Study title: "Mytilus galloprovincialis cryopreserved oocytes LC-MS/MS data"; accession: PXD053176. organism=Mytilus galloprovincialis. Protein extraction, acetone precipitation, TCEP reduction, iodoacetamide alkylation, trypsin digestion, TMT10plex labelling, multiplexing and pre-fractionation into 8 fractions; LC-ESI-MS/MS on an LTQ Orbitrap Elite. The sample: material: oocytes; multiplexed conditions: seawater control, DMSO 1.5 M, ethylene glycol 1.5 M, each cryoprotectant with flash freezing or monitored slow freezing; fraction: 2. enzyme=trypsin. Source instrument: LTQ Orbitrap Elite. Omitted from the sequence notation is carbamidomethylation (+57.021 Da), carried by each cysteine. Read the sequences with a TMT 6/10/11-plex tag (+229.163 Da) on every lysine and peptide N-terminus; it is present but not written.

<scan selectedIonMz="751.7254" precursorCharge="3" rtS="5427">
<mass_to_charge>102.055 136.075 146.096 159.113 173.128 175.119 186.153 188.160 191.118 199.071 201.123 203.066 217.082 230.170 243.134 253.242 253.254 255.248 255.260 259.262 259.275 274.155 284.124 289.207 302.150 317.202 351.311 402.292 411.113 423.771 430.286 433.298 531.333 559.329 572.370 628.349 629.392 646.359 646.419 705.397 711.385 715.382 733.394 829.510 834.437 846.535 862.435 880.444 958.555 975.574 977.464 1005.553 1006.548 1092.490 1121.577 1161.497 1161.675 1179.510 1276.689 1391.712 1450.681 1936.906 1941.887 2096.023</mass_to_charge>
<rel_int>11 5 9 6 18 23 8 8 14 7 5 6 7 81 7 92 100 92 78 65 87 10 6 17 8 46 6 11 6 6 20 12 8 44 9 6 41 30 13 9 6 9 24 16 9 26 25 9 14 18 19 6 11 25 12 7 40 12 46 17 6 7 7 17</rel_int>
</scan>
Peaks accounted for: y1 at 175.12, y4 at 646.42, y6 at 846.54, y6²⁺ at 423.77, y7 at 975.57, y9 at 1161.68, b1 at 317.20, b2 at 430.29, b3 at 559.33, b4 at 646.36, b5 at 733.39, b6 at 862.44, b7 at 977.46, b8 at 1092.49, b9 at 1179.51, y3-NH3 at 572.37, y4-NH3 at 629.39, y6-NH3 at 829.51, y7-NH3 at 958.56, b4-H2O at 628.35, b5-H2O at 715.38, b9-H2O at 1161.50, a1 at 289.21, a2 at 402.29, a3 at 531.33, a5 at 705.40, a6 at 834.44, internal SI-CO at 173.13, internal ES-H2O at 199.07, internal SI at 201.12, internal DS at 203.07, internal ES at 217.08, internal IE at 243.13, immonium E at 102.06, intact tag at 230.17
Likeliest peptide: SIESSEN[Deamidated]DSVESIGGKR
Posterior probability: 99%
Chemical formula: C87[13C]8H159N23[15N]2O37
Calculated monoisotopic mass: 2252.1538 Da
Precursor mass error: +0.3 ppm
Intensity explained: 47%
Cleavages seen: 13 of 16
Species: Mytilus galloprovincialis
Measured neutral mass: 2252.154 Da
Residues the ladder does not order: S12-I13, G14-K16